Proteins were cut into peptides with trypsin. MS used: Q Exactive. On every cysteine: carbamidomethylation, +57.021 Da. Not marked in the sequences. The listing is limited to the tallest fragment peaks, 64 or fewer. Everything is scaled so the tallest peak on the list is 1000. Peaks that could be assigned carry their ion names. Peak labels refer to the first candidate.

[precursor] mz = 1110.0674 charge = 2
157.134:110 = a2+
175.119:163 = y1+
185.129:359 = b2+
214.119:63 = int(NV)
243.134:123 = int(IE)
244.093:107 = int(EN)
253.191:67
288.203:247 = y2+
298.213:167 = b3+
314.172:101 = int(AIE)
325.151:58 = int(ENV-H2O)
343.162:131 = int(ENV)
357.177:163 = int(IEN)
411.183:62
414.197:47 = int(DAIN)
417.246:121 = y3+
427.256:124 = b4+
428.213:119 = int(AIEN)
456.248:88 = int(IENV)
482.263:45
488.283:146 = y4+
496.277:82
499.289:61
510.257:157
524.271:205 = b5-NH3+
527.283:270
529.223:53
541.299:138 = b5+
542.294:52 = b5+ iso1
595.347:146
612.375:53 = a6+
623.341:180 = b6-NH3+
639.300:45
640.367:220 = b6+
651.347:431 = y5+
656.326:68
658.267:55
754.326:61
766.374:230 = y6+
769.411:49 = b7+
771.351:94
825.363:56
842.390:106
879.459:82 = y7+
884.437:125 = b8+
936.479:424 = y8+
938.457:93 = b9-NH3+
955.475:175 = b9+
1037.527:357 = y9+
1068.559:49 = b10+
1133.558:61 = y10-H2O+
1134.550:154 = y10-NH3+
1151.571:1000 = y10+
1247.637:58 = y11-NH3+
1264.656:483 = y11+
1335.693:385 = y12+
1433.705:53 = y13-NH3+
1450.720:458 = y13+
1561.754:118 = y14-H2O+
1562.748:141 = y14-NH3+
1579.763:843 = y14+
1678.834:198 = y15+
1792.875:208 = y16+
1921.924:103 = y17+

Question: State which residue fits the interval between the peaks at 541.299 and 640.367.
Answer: The gap is 99.068, which matches valine (V), residue mass 99.068.

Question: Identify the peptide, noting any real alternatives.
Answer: IAIENVEDAINTGLDYAELR
Certainty: 99%

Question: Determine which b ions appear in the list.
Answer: b2, b3, b4, b5, b6, b7, b8, b9 and b10.